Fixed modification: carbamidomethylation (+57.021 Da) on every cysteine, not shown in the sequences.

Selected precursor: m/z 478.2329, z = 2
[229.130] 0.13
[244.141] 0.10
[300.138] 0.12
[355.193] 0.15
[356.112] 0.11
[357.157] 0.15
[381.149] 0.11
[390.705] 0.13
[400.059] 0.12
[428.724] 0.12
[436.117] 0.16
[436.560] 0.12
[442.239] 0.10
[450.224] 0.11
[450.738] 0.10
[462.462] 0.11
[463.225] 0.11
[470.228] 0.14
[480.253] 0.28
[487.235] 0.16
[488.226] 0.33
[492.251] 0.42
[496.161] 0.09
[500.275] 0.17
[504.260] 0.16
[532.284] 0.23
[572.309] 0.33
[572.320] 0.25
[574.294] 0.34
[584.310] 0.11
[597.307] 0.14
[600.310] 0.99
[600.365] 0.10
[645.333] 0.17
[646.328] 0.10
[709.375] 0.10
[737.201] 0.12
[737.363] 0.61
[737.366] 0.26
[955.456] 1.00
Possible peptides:
1. SRDQIHAE (very strong, 98%)
Mods: none | Formula: C38H62N14O15 | Precursor error: -0.7 ppm | Share of listed intensity explained: 35% | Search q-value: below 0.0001 | Taxon: Caulobacter vibrioides | Precursor neutral mass: 954.451 Da | Cleavage: one end was not made by the enzyme
Assignments:
y5	597.307
b2	244.141
b4	487.235
b5	600.310
b6	737.366
a5	572.320
a6	709.375
precursor	955.456

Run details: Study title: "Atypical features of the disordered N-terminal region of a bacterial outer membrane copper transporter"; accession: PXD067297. Sample: Caulobacter vibrioides NA1000. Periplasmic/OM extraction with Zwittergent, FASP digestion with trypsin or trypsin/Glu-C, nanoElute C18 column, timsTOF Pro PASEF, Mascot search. The sample: strain: NA1000; medium: PYE. The protease here was trypsin. Instrument of acquisition: timsTOF Pro.